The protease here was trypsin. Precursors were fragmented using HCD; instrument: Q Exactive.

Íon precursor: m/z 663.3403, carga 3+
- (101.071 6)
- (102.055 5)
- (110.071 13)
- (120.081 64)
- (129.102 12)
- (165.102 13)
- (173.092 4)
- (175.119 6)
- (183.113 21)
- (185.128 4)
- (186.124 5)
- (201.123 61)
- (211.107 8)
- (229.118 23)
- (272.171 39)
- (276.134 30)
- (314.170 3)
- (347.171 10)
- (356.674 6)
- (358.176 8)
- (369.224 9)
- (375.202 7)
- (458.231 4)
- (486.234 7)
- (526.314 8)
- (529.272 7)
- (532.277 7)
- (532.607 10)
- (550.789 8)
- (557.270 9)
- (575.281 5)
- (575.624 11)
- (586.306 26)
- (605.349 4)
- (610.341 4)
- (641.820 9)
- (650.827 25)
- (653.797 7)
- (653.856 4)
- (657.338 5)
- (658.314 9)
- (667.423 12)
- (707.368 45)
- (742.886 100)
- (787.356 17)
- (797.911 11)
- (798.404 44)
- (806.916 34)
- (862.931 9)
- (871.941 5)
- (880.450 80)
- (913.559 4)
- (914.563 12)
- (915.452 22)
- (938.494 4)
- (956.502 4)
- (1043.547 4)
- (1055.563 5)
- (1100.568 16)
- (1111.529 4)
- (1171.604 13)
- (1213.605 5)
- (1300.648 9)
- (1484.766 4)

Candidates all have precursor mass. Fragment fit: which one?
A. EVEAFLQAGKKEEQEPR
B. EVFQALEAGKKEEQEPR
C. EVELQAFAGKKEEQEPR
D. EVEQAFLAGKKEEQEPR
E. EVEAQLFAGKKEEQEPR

Pick B, EVFQALEAGKKEEQEPR.

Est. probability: 0.99
Interpreted peaks:
mz,ion
101.071,Imm-Q
102.055,a1+
120.081,Imm-F
175.119,y1+
185.128,internal AL
186.124,internal GK
201.123,a2+
211.107,b2-H2O+
229.118,b2+
272.171,y2+
276.134,internal FQ
314.170,internal ALE
347.171,internal FQA
358.176,b3-H2O+
375.202,internal VFQ
458.231,y7++
486.234,b4-H2O+
529.272,y4+
550.789,y9++
557.270,b5-H2O+
575.281,b5+
586.306,y10++
641.820,y11-H2O++
650.827,y11++
657.338,precursor-H2O+++
658.314,y5+
707.368,y12++
742.886,y13++
787.356,y6+
797.911,y14-H2O++
798.404,y14-NH3++
806.916,y14++
871.941,y15-NH3++
880.450,y15++
915.452,y7+
1043.547,y8+
1100.568,y9+
1171.604,y10+
1300.648,y11+
1484.766,y13+